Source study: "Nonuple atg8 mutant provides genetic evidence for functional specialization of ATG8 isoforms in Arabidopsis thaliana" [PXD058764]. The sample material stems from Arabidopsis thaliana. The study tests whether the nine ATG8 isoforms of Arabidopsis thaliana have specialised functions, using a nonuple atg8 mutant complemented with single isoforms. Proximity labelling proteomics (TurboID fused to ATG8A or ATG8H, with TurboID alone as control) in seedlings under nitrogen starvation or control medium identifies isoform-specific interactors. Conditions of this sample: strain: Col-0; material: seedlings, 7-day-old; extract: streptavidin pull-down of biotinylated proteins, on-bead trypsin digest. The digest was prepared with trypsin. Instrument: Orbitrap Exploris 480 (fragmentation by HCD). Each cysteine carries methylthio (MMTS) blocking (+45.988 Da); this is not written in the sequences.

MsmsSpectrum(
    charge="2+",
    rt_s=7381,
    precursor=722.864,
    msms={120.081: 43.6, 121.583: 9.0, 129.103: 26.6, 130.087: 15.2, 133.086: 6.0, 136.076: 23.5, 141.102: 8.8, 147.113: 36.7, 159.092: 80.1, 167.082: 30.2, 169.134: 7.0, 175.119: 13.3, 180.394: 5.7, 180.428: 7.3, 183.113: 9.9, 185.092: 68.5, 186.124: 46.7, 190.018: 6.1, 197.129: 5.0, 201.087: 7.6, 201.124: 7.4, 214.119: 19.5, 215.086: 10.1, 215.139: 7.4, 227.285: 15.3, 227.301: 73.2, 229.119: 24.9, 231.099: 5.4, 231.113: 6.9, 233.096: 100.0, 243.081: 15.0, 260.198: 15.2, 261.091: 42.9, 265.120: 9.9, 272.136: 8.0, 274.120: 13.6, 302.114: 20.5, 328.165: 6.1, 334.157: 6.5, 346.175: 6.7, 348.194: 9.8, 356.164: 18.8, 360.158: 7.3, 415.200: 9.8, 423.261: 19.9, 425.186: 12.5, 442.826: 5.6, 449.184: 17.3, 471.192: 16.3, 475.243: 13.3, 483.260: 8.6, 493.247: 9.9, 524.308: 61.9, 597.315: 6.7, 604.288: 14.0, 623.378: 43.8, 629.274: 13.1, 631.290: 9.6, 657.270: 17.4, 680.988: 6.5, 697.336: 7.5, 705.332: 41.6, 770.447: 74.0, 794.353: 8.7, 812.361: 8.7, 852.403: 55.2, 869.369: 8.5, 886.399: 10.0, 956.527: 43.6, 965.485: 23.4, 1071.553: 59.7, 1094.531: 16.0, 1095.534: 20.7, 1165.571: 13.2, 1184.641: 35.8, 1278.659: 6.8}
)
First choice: EMLDWFVTYIK, 0.99
Mods: none; Chemical formula: C70H101N13O18S; Share of listed intensity explained: 57%; Backbone bonds with an ion: 9 of 10; Residues whose order the peaks leave open: E1-M2
Fragment annotation:
* 147.113 = y1
* 260.198 = y2
* 423.261 = y3
* 524.308 = y4
* 623.378 = y5
* 770.447 = y6
* 956.527 = y7
* 1071.553 = y8
* 1184.641 = y9
* 261.091 = b2
* 129.103 = y1-H2O
* 130.087 = y1-NH3
* 243.081 = b2-H2O
* 356.164 = b3-H2O
* 471.192 = b4-H2O
* 657.270 = b5-H2O
* 233.096 = a2
* 183.113 = int VT-H2O
* 201.124 = int VT
* 229.119 = int LD
* 265.120 = int TY
* 274.120 = int DW-CO
* 302.114 = int DW
* 334.157 = int WF
* 348.194 = int FVT
* 360.158 = int MLD
* 415.200 = int LDW
* 449.184 = int DWF
* 120.081 = F immonium
* 136.076 = Y immonium
* 159.092 = W immonium